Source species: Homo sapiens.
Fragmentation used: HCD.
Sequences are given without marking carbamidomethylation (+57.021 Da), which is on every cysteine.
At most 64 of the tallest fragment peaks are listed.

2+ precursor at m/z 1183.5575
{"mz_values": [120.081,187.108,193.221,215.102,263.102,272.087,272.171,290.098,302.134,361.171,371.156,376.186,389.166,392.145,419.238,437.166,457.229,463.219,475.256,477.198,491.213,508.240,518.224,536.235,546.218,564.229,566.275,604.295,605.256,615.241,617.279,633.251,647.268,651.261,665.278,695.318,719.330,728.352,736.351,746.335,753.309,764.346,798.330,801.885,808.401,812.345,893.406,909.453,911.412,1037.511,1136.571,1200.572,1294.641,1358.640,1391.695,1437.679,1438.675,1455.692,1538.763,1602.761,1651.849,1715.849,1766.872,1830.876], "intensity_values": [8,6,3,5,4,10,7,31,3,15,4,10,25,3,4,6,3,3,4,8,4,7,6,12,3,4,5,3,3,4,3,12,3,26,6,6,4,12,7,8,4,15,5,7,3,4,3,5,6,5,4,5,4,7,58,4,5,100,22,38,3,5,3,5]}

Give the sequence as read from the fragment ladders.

Precursor m/z = 1183.5575, charge = 2+, neutral mass = 2365.100 Da.

y-ion series, C-terminus onward, starting at 19.018 (water plus a proton):
y2 272.171: +253.153 = a gap (could be P + R, in either order)
y3 419.238: +147.067 = F
y4 566.275: +147.037 = M(+15.99)
y5 695.318: +129.043 = E
y6 808.401: +113.083 = L/I
y7 909.453: +101.052 = T
y8 1037.511: +128.058 = Q
y9 1200.572: +163.061 = Y
y11 1358.640: +158.068 = a gap (could be A + S, or G + T, in either order)
y12 1455.692: +97.052 = P
y13 1602.761: +147.069 = F
y14 1715.849: +113.088 = L/I
y15 1830.876: +115.027 = D
Subtracting the last y ion from MH+: 535.23 = a gap of unknown composition

b series, reading in from the N-terminus, initial value a proton (1.007):
b? 290.098: +289.091 = a gap (could be C(+57.02) + E, in either order)
b? 389.166: +99.068 = V
b? 536.235: +147.069 = F
b? 651.261: +115.026 = D
b? 764.346: +113.085 = L/I
b? 911.412: +147.066 = F

Partial sequence: (289.091 Da)VFDLFP(158.068 Da)YQTLEM(+15.99)F(253.153 Da). L = Leu or Ile.

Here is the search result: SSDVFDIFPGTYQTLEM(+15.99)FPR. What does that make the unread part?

SSD weighs 289.091, for the gap of 289.091.
GT weighs 158.069, for the gap of 158.068.
PR weighs 253.154, for the gap of 253.153.
The peptide's calculated mass is 2365.094 Da.

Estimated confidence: 99%
Labelled peaks: {"imm. F": 120.081, "internal DV-CO": 187.108, "internal DV": 215.102, "internal FD": 263.102, "b3-H2O": 272.087, "y2": 272.171, "b3": 290.098, "internal SDV": 302.134, "a4": 361.171, "b4-H2O": 371.156, "internal FDI": 376.186, "b4": 389.166, "y3": 419.238, "internal VFDI": 475.256, "internal DVFD": 477.198, "a5": 508.240, "b5-H2O": 518.224, "b5": 536.235, "y4": 566.275, "b6-H2O": 633.251, "b6": 651.261, "y5": 695.318, "y12 2+": 728.352, "a7": 736.351, "b7-H2O": 746.335, "b7": 764.346, "y13 2+": 801.885, "y6": 808.401, "b8-H2O": 893.406, "y7": 909.453, "b8": 911.412, "y8": 1037.511, "y9-CH4SO": 1136.571, "y9": 1200.572, "y11-CH4SO": 1294.641, "y11": 1358.640, "y12-CH4SO": 1391.695, "y12-H2O": 1437.679, "y12-NH3": 1438.675, "y12": 1455.692, "y13-CH4SO": 1538.763, "y13": 1602.761, "y14-CH4SO": 1651.849, "y14": 1715.849, "y15-CH4SO": 1766.872, "y15": 1830.876}